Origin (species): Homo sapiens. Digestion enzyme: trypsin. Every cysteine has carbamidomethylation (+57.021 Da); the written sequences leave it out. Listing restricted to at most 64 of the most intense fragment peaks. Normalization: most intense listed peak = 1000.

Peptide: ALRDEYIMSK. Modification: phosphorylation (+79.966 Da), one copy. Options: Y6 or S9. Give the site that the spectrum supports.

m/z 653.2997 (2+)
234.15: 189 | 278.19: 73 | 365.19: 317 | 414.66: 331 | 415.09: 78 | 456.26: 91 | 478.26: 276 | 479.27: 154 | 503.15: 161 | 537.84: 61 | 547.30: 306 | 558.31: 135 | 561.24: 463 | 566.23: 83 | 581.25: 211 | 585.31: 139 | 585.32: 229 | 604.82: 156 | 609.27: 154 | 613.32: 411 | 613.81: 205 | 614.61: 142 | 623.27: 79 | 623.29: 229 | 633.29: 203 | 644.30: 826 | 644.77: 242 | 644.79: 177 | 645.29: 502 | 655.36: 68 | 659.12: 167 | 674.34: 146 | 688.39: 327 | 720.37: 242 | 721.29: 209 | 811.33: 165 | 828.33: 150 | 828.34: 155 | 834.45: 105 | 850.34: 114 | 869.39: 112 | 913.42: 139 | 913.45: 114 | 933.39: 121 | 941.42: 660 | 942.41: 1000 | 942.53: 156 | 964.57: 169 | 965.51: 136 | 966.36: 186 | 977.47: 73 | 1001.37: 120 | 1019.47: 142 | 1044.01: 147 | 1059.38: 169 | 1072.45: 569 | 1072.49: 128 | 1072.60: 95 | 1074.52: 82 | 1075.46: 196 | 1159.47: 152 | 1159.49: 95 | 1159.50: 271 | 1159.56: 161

Judged by b(6)^2 at 414.66, b(7) at 941.42 and b(8) at 1072.45, the fit is to Y6 and not to S9. The peptide is ALRDEY(+79.97)IMSK, with the modification on Y6.

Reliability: high
Fragment ions:
- 365.19: y(3)
- 721.29: y(5)
- 850.34: y(6)
- 561.24: y(8)^2
- 456.26: b(4)
- 585.31: b(5)
- 828.33: b(6)
- 414.66: b(6)^2
- 941.42: b(7)
- 1072.45: b(8)
- 1159.49: b(9)
- 609.27: y(9)-17^2
- 913.42: a(7)
- 644.30: parent-18^2
- 644.79: parent-17^2